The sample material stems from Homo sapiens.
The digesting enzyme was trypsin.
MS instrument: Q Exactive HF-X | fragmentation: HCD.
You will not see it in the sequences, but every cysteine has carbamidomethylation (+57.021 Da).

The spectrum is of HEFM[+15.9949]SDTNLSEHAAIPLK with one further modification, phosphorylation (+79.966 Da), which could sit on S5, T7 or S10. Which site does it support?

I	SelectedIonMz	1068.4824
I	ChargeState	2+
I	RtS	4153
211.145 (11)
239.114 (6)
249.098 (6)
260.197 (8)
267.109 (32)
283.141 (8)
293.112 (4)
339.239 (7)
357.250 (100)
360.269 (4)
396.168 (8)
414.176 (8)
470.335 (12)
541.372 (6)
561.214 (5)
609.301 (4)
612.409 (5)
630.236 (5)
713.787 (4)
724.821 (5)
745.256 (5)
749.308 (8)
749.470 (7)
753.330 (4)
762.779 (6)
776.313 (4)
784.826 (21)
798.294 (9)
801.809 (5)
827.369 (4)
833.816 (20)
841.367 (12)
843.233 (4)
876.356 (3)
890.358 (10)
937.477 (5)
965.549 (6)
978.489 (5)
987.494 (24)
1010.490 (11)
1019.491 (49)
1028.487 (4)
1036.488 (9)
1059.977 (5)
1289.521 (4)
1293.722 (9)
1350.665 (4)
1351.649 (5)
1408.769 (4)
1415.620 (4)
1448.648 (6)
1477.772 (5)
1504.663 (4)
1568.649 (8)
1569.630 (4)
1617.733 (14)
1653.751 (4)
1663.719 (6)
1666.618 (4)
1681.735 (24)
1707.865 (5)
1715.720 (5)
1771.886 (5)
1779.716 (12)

The fragment evidence, b6 at 843.233 and y12 at 1293.722, agrees with S5 but not with T7. Checked against b6 at 843.233, y9 at 965.549 and y12 at 1293.722: S5 fits, no fit for S10. The peptide is HEFM[+15.9949]S[+79.9663]DTNLSEHAAIPLK; the site is S5.

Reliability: 99%
Assignments: {"internal IP": 211.145, "a2": 239.114, "b2-H2O": 249.098, "y2": 260.197, "b2": 267.109, "y3-H2O": 339.239, "y3": 357.250, "b3-H2O": 396.168, "b3": 414.176, "y4": 470.335, "y5": 541.372, "b4": 561.214, "y6": 612.409, "b5-H3PO4": 630.236, "b12-H3PO4 2+": 713.787, "b6-H3PO4": 745.256, "b13-H3PO4 2+": 749.308, "y7": 749.470, "b12 2+": 762.779, "b14-H3PO4 2+": 784.826, "b13 2+": 798.294, "b14 2+": 833.816, "b15-H3PO4 2+": 841.367, "b6": 843.233, "b15 2+": 890.358, "y9": 965.549, "p-H3PO4 2+": 1019.491, "b11-H3PO4": 1289.521, "y12": 1293.722, "y14-H3PO4": 1477.772, "b14-H3PO4": 1568.649, "b14": 1666.618, "b15-H3PO4": 1681.735, "b15-CH4SO": 1715.720, "y16-H3PO4": 1771.886, "b15": 1779.716}